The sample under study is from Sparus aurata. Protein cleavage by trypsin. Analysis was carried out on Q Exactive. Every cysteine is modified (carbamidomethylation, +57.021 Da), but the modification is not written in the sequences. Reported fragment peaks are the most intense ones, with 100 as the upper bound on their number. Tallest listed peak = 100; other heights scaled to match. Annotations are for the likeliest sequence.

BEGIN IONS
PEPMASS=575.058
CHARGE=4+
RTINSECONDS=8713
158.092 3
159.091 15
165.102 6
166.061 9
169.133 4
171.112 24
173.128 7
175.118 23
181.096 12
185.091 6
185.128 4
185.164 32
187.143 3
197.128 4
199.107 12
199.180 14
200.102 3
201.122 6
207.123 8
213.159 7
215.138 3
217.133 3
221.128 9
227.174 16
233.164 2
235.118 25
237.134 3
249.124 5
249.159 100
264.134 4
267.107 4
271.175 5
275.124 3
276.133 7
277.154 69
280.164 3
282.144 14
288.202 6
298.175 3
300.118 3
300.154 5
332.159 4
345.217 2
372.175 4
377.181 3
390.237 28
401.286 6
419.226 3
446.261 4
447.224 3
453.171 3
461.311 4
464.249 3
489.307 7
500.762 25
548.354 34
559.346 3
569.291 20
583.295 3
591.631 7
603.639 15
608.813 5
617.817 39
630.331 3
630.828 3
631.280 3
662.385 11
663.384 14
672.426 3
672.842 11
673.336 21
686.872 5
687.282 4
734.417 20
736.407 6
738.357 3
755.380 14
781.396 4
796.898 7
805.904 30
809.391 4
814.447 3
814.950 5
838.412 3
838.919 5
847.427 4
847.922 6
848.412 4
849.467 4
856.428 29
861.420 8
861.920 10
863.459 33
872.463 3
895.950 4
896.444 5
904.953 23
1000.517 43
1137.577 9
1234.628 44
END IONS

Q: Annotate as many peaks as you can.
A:
175.118 y1
288.202 y2
401.286 y3
548.354 y4
663.384 y5
734.417 y6
863.459 y7
1000.517 y8
500.762 y8^2
1137.577 y9
569.291 y9^2
1234.628 y10
617.817 y10^2
755.380 y12^2
805.904 y13^2
856.428 y14^2
904.953 y15^2
603.639 y15^3
277.154 b2
390.237 b3
489.307 b4
158.092 y1-NH3
271.175 y2-NH3
608.813 y10-H2O^2
672.842 y11-H2O^2
673.336 y11-NH3^2
796.898 y13-H2O^2
847.427 y14-H2O^2
847.922 y14-NH3^2
895.950 y15-H2O^2
896.444 y15-NH3^2
249.159 a2
461.311 a4
169.133 int VP-CO
171.112 int PT-CO
181.096 int PT-H2O
185.164 int LV-CO
197.128 int VP
199.107 int PT
199.180 int LL-CO
207.123 int PH-CO
213.159 int LV
221.128 int TF-CO
227.174 int LL
235.118 int PH
249.124 int TF
267.107 int HE
275.124 int HH
276.133 int FQ
280.164 int VPT-H2O
282.144 int PTT-H2O
298.175 int VPT
300.154 int PTT
372.175 int PHH
377.181 int TFQ
447.224 int PTTF
453.171 int HEAD
687.282 int PHHEAD

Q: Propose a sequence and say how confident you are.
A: {"YLLVPTTFQPHHEADFLIR": "high"}

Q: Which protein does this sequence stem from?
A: Calpain 9 (CAPN9, A0A671TLG5), residues 461 to 479.

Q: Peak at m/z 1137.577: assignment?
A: Peak m/z 1137.577 -> y9: the last 9 residues (HHEADFLIR), charge 1+.

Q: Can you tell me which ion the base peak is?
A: The ion a2 accounts for m/z 249.159: the first 2 residues (YL), charge 1+, minus CO.